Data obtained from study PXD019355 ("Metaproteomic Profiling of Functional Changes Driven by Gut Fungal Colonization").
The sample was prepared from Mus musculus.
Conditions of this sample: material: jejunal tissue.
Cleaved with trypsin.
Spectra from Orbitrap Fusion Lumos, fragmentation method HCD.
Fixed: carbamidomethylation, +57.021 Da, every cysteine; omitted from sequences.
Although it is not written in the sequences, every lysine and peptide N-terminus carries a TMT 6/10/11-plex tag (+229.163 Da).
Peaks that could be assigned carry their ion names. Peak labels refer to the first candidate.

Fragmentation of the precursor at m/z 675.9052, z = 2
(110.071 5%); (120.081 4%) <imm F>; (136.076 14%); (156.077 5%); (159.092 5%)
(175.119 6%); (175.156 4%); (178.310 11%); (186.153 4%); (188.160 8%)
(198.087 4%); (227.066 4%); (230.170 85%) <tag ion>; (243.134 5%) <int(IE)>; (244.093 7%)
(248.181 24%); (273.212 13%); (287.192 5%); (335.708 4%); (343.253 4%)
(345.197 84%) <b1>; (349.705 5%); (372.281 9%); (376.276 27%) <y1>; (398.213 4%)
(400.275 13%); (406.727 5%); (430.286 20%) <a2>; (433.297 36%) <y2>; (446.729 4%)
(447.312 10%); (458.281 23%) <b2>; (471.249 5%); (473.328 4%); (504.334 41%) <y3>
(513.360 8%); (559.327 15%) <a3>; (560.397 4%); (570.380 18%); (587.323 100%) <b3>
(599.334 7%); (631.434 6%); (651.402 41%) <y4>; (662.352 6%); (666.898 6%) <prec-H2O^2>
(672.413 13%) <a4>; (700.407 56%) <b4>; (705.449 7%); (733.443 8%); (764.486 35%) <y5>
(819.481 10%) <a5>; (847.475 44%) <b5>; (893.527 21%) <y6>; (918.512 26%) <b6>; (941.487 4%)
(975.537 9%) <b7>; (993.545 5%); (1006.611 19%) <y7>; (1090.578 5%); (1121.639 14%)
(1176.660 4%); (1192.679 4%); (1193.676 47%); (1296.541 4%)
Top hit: DIELFAGK - 0.99
Modified residues: only the fixed ones
Chemical formula: C57[13C]8H105N11[15N]2O17
Monoisotopic mass: 1349.7960 Da
Precursor mass error: -0.1 ppm
Cleavages seen: 7 of 7
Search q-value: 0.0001
Taxon: Mus musculus
Measured neutral mass: 1349.796 Da
Residues whose order the peaks leave open: none